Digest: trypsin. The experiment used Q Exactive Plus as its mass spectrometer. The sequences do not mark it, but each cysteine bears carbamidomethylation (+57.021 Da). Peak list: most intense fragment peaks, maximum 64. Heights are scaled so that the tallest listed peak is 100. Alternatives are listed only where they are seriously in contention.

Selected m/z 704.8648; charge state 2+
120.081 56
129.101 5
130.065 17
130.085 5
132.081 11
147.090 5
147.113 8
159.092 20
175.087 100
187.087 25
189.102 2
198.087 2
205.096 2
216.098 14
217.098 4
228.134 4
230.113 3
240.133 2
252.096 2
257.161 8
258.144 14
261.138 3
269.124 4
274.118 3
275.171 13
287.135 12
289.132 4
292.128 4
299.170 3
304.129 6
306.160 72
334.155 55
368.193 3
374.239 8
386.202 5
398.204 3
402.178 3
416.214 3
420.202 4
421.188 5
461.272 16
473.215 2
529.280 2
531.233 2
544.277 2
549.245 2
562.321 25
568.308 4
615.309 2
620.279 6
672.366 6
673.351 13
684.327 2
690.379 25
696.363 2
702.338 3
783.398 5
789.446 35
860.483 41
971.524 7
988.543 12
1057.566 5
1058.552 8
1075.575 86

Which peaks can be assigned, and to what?
147.113 y_1 +K; 275.171 y_2 +Q; 374.239 y_3 +V; 461.272 y_4 +S; 562.321 y_5 +T; 690.379 y_6 +Q; 789.446 y_7 +V; 860.483 y_8 +A; 988.543 y_9 +Q; 1075.575 y_10 +S; 334.155 b_2 +FW; 421.188 b_3 +S; 549.245 b_4 +Q; 620.279 b_5 +A; 129.101 y_1-H2O; 130.085 y_1-NH3; 257.161 y_2-H2O; 258.144 y_2-NH3; 672.366 y_6-H2O; 673.351 y_6-NH3; 1057.566 y_10-H2O; 1058.552 y_10-NH3; 529.280 y_10-H2O^2; 531.233 b_4-H2O; 306.160 a_2; 198.087 int SQ-H2O; 216.098 int SQ; 228.134 int VQ; 230.113 int QT; 269.124 int SQA-H2O; 274.118 int WS; 287.135 int SQA; 299.170 int QAV; 386.202 int SQAV; 402.178 int WSQ; 416.214 int VQTS; 473.215 int WSQA; 120.081 immonium F; 159.092 immonium W

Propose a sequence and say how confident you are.
FWSQAVQTSVQK
Confidence in the match: very high

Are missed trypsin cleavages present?
Zero missed sites.